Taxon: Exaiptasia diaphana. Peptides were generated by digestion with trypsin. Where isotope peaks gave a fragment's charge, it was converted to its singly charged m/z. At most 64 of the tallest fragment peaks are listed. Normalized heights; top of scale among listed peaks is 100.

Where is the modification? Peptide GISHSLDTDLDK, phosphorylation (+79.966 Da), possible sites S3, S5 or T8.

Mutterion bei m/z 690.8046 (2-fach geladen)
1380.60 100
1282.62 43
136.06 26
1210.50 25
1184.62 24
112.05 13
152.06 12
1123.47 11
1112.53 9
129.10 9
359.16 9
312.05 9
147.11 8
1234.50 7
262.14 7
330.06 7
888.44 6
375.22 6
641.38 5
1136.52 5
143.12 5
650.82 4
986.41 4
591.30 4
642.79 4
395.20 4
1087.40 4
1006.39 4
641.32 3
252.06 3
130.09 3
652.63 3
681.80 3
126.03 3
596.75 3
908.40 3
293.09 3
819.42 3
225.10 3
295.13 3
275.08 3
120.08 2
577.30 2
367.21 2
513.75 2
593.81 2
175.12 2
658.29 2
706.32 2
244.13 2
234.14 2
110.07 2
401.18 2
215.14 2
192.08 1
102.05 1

S5 carries the modification: GISHS[Phospho]LDTDLDK. On the basis of b4 at 395.20, y8 at 986.41 and y9 at 1123.47, the site that fits is S5, not S3. Ion evidence (y5 at 591.30, y6 at 706.32 and y7 at 819.42) fits S5, not T8.

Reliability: confident, 99%
Peak assignments: imm H = 110.07, y1-H2O = 129.10, y1-NH3 = 130.09, a2 = 143.12, y1 = 147.11, y2-H2O = 244.13, y2 = 262.14, a4 = 367.21, y3 = 375.22, b4 = 395.20, y5 = 591.30, y10-H2O^2 = 596.75, precursor-H2O^2 = 681.80, y6 = 706.32, y7 = 819.42, y8-H3PO4 = 888.44, b9-H3PO4 = 908.40, y8 = 986.41, b9 = 1006.39, y10-H3PO4 = 1112.53, y9 = 1123.47, b11-H3PO4 = 1136.52, y10 = 1210.50, b11 = 1234.50, precursor = 1380.60